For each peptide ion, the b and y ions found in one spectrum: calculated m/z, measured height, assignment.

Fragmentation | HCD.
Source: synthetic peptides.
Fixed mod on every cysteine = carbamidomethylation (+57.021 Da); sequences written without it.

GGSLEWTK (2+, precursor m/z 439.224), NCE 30
<peaks>
> 563.282	1000 = y(4)
> 676.366	461 = y(5)
> 434.240	431 = y(3)
> 248.160	309 = y(2)
> 147.113	256 = y(1)
> 763.398	229 = y(6)
> 202.082	166 = b(3)
> 115.050	134 = b(2)
> 338.687	112 = y(5)++
> 382.203	83 = y(6)++
> 410.714	25 = y(7)++
> 731.336	24 = b(7)
</peaks>

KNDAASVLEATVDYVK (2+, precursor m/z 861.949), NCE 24
<peaks>
> 1037.551	1000 = y(9)
> 1223.652	896 = y(11)
> 1314.654	619 = b(13)
> 686.347	556 = b(7)
> 1594.796	552 = y(15)
> 924.467	536 = y(8)
> 147.113	492 = y(1)
> 795.425	468 = y(7)
> 799.431	467 = b(8)
> 1294.689	464 = y(12)
> 500.246	410 = b(5)
> 409.245	409 = y(3)
> 1480.753	374 = y(14)
> 928.473	367 = b(9)
> 1365.726	347 = y(13)
> 1576.785	335 = b(15)
> 358.172	308 = b(3)
> 1477.717	297 = b(14)
> 999.511	297 = b(10)
> 524.271	291 = y(4)
> 1136.620	288 = y(10)
> 657.830	276 = b(13)++
> 587.278	263 = b(6)
> 246.181	261 = y(2)
> 797.902	245 = y(15)++
> 623.340	226 = y(5)
> 1100.558	201 = b(11)
> 724.388	187 = y(6)
> 429.209	151 = b(4)
> 1199.627	148 = b(12)
> 243.145	127 = b(2)
</peaks>

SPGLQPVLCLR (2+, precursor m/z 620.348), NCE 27
<peaks>
> 757.439	1000 = y(6)
> 483.256	315 = b(5)
> 885.497	277 = y(7)
> 355.198	179 = b(4)
> 576.832	172 = y(10)++
> 242.114	171 = b(3)
> 1055.603	90 = y(9)
> 185.092	78 = b(2)
> 448.234	57 = y(3)
> 561.318	49 = y(4)
> 998.582	29 = y(8)
> 175.119	26 = y(1)
> 660.386	25 = y(5)
> 379.223	25 = y(6)++
> 443.252	16 = y(7)++
> 288.203	16 = y(2)
> 679.377	10 = b(7)
> 792.461	7 = b(8)
> 528.305	5 = y(9)++
> 580.309	5 = b(6)
> 1152.656	4 = y(10)
> 1065.576	4 = b(10)
> 499.794	3 = y(8)++
> 952.492	3 = b(9)
> 330.697	2 = y(5)++
</peaks>

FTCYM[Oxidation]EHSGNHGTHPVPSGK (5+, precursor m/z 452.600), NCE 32
<peaks>
> 388.219	1000 = y(4)
> 291.166	236 = y(3)
> 204.134	181 = y(2)
> 584.340	167 = y(6)
> 617.613	106 = y(17)+++
> 249.123	102 = b(2)
> 292.674	93 = y(6)++
> 147.113	75 = y(1)
> 194.613	75 = y(4)++
> 563.258	62 = y(16)+++
> 637.815	50 = y(13)++
> 361.203	43 = y(7)++
> 487.287	38 = y(5)
> 440.238	36 = y(9)++
> 471.232	35 = y(14)+++
> 670.956	33 = y(18)+++
> 594.299	27 = y(12)++
> 339.514	19 = y(10)+++
> 508.767	18 = y(10)++
> 838.322	16 = b(14)++
> 706.345	15 = y(14)++
> 770.866	13 = y(15)++
> 514.247	13 = y(15)+++
> 425.546	9 = y(13)+++
> 409.154	7 = b(3)
</peaks>

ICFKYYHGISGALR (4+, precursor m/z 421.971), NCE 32
<peaks>
> 503.294	1000 = y(5)
> 673.399	648 = y(7)
> 416.262	504 = y(4)
> 288.203	450 = y(2)
> 175.119	391 = y(1)
> 422.231	234 = y(11)+++
> 405.733	223 = y(8)++
> 359.240	221 = y(3)
> 274.122	187 = b(2)
> 616.378	153 = y(6)
> 632.844	147 = y(11)++
> 524.598	145 = y(13)+++
> 535.250	117 = b(8)++
> 568.796	107 = y(10)++
> 810.458	104 = y(8)
> 487.264	76 = y(9)++
> 506.739	47 = b(7)++
> 706.378	44 = y(12)++
> 973.521	43 = y(9)
> 338.162	43 = b(7)+++
> 712.349	20 = b(5)
> 1136.585	14 = y(10)
> 252.150	13 = y(5)++
> 144.605	10 = y(2)++
> 180.124	8 = y(3)++
> 208.634	8 = y(4)++
</peaks>

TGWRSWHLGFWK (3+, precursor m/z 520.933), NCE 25
<peaks>
> 707.844	1000 = b(11)++
> 456.217	928 = b(7)++
> 147.113	803 = y(1)
> 650.366	686 = y(5)
> 537.282	631 = y(4)
> 614.804	460 = b(10)++
> 480.261	418 = y(3)
> 730.373	291 = y(11)++
> 512.759	270 = b(8)++
> 333.192	255 = y(2)
> 701.862	245 = y(10)++
> 394.216	235 = y(6)++
> 541.270	228 = b(9)++
> 774.368	203 = b(6)
> 159.076	148 = b(2)
> 608.822	85 = y(9)++
</peaks>

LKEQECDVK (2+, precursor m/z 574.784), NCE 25
<peaks>
> 907.383	1000 = y(7)
> 242.186	466 = b(2)
> 518.242	437 = y(8)++
> 903.388	399 = b(7)
> 246.181	299 = y(2)
> 147.113	279 = y(1)
> 1002.456	215 = b(8)
> 650.281	130 = y(5)
> 778.340	128 = y(6)
> 371.229	121 = b(3)
> 521.239	83 = y(4)
> 1035.478	65 = y(8)
</peaks>

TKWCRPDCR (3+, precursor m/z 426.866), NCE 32
<peaks>
> 525.224	1000 = y(7)++
> 335.150	513 = y(2)
> 432.184	142 = y(6)++
> 589.271	103 = y(8)++
> 547.229	87 = y(4)
> 175.119	55 = y(1)
> 230.150	42 = b(2)
> 352.169	20 = y(5)++
> 416.229	17 = b(3)
> 274.118	7 = y(4)++
> 450.177	6 = y(3)
> 472.724	5 = b(7)++
</peaks>

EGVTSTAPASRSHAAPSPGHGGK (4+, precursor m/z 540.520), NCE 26
<peaks>
> 591.631	1000 = y(19)+++
> 625.314	940 = y(20)+++
> 505.259	780 = y(16)+++
> 757.385	690 = y(16)++
> 562.620	442 = y(18)+++
> 736.374	400 = y(8)
> 368.690	393 = y(8)++
> 529.267	387 = b(11)++
> 528.938	337 = y(17)+++
> 552.289	189 = y(6)
> 187.071	148 = b(2)
> 792.903	126 = y(17)++
> 286.140	90 = b(3)
> 276.648	78 = y(6)++
> 843.427	77 = y(18)++
> 677.344	68 = y(22)+++
> 658.336	65 = y(21)+++
> 807.411	62 = y(9)
> 639.321	61 = y(7)
> 708.858	47 = y(15)++
> 712.350	47 = b(15)++
> 878.448	39 = y(10)
> 404.209	33 = y(9)++
> 886.943	29 = y(19)++
> 673.340	26 = y(14)++
> 439.728	22 = y(10)++
> 387.187	21 = b(4)
> 641.313	21 = b(13)++
> 455.236	21 = y(5)
> 261.156	20 = y(3)
> 398.215	18 = y(4)
> 671.656	16 = b(22)+++
> 474.219	14 = b(5)
> 147.113	12 = y(1)
> 449.229	12 = y(14)+++
> 551.773	12 = y(12)++
> 676.831	12 = b(14)++
</peaks>

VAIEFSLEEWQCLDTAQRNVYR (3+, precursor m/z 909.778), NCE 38
<peaks>
> 504.273	1000 = y(8)++
> 175.119	896 = y(1)
> 171.113	735 = b(2)
> 919.934	508 = y(14)++
> 855.412	502 = y(13)++
> 984.455	426 = y(15)++
> 1084.513	367 = y(17)++
> 1158.047	356 = y(18)++
> 284.197	307 = b(3)
> 1007.538	262 = y(8)
> 1222.569	260 = y(19)++
> 1040.997	258 = y(16)++
> 551.294	239 = y(4)
> 338.182	191 = y(2)
> 889.467	168 = b(8)
> 762.373	167 = y(12)++
</peaks>

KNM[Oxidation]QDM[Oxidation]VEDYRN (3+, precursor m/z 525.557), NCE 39
<peaks>
> 452.225	1000 = y(3)
> 696.295	532 = y(5)
> 567.252	481 = y(4)
> 633.266	461 = b(5)
> 317.137	200 = b(5)++
> 795.363	185 = y(6)
> 289.162	152 = y(2)
> 780.302	119 = b(6)
> 133.061	89 = y(1)
> 518.239	77 = b(4)
> 390.181	75 = b(3)
> 390.654	61 = b(6)++
> 243.145	35 = b(2)
> 879.370	28 = b(7)
> 259.623	24 = b(4)++
> 529.216	18 = y(8)++
> 226.616	13 = y(3)++
> 284.130	7 = y(4)++
</peaks>

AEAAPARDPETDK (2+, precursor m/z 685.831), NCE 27
<peaks>
> 782.379	1000 = b(8)
> 589.283	945 = y(5)
> 585.791	316 = y(11)++
> 1028.501	289 = y(9)
> 272.124	218 = b(3)
> 514.754	129 = y(9)++
> 363.187	127 = y(3)
> 1224.549	121 = b(12)
> 201.087	108 = b(2)
> 1008.474	105 = b(10)
> 550.273	87 = y(10)++
> 147.113	82 = y(1)
> 343.161	81 = b(4)
> 262.140	72 = y(2)
> 1109.522	56 = b(11)
> 1170.575	47 = y(11)
> 650.312	35 = y(12)++
> 1099.538	32 = y(10)
> 667.352	17 = b(7)
> 440.214	16 = b(5)
> 440.220	16 = b(9)++
> 704.310	15 = y(6)
</peaks>

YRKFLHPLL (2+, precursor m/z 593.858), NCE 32
<peaks>
> 845.478	1000 = b(6)
> 342.239	403 = y(3)
> 423.243	380 = b(6)++
> 528.311	275 = b(8)++
> 471.769	239 = b(7)++
> 245.186	138 = y(2)
> 708.419	82 = b(5)
> 320.172	46 = b(2)
> 479.298	31 = y(4)
> 595.335	26 = b(4)
> 132.102	23 = y(1)
> 867.545	21 = y(7)
</peaks>

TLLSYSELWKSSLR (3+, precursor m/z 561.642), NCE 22
<peaks>
> 734.893	1000 = y(12)++
> 678.351	393 = y(11)++
> 215.139	315 = b(2)
> 634.835	86 = y(10)++
> 328.223	43 = b(3)
> 553.304	34 = y(9)++
> 791.435	17 = y(13)++
> 462.267	12 = y(4)
> 415.255	11 = b(4)
> 776.441	7 = y(6)
> 590.362	6 = y(5)
> 509.788	6 = y(8)++
> 445.266	5 = y(7)++
> 175.119	4 = y(1)
> 889.525	3 = y(7)
> 375.235	2 = y(3)
> 295.685	2 = y(5)++
> 388.724	2 = y(6)++
> 1105.600	1 = y(9)
> 1018.568	1 = y(8)
> 665.350	1 = b(6)
> 288.203	1 = y(2)
> 1268.663	1 = y(10)
</peaks>